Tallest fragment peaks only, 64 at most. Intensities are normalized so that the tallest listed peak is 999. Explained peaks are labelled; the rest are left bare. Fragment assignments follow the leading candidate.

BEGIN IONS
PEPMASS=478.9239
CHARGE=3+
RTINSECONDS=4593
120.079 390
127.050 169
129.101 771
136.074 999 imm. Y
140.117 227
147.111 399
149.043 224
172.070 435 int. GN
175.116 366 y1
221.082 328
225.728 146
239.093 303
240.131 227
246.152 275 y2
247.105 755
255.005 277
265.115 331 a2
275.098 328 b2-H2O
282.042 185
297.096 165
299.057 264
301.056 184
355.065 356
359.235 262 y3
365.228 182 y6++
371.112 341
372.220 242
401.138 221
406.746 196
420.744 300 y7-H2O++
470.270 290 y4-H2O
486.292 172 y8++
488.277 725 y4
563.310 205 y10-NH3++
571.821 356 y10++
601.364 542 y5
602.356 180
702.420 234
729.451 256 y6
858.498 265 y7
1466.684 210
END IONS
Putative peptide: EYGNIEKIELAR
Estimated confidence: 99%
Modified residues: none | Elemental formula: C63H103N17O21 | Precursor error: -1.1 ppm | Explained intensity: 47% | Backbone bonds with an ion: 9 of 11 | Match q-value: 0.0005

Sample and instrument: The study identifies Nicotiana benthamiana proteins that bind RNA fragments or signal sequences involved in selective small-RNA accumulation. RNA baits were used to trap interacting proteins, which were then identified by LC-MS/MS. Sample details: organism: Nicotiana benthamiana. Digestion: trypsin. Fragmentation: HCD; instrument: Orbitrap Exploris 480.